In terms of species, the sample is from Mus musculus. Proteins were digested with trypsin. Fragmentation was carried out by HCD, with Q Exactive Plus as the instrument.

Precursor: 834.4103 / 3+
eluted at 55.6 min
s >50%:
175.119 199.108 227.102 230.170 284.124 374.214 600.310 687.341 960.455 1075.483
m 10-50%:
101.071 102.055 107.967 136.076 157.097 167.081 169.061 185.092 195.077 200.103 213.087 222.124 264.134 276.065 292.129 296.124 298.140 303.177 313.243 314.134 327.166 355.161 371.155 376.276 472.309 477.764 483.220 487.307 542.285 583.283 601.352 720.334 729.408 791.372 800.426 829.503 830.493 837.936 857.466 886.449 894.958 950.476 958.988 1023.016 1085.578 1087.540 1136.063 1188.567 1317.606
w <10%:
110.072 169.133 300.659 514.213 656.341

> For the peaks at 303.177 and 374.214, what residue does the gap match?
They sit 71.037 apart, and that matches alanine (A) (residue mass 71.037).

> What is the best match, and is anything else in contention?
(ac)-TSPEGAQNK(tmt)EIDC(cam)LSPEAQR, probability 99%

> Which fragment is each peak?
{"imm(Q)": 101.07, "imm(E)": 102.06, "int. SP-CO": 157.10, "int. SP-H2O": 167.08, "y1": 175.12, "int. SP": 185.09, "int. PE-CO": 199.11, "int. AQ": 200.10, "b2-H2O": 213.09, "int. PE": 227.10, "whole tag": 230.17, "int. DC(cam)": 276.07, "int. PEG": 284.12, "int. SPE-H2O": 296.12, "int. PEA": 298.14, "y5++": 300.66, "y2": 303.18, "int. SPE": 314.13, "int. PEGA": 355.16, "int. SPEG": 371.16, "y3": 374.21, "int. NK(tmt)": 472.31, "int. PEGAQ": 483.22, "int. K(tmt)E": 487.31, "b5": 514.21, "y5-NH3": 583.28, "y5": 600.31, "int. NK(tmt)E": 601.35, "y6": 687.34, "int. QNK(tmt)E": 729.41, "y7": 800.43, "y12++": 837.94, "y13-NH3++": 886.45, "y13++": 894.96, "y14-NH3++": 950.48, "y14++": 958.99, "y8": 960.46, "y16++": 1023.02, "y9": 1075.48, "y17++": 1087.54, "y18++": 1136.06, "y10": 1188.57, "y11": 1317.61}

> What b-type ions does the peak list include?
b5.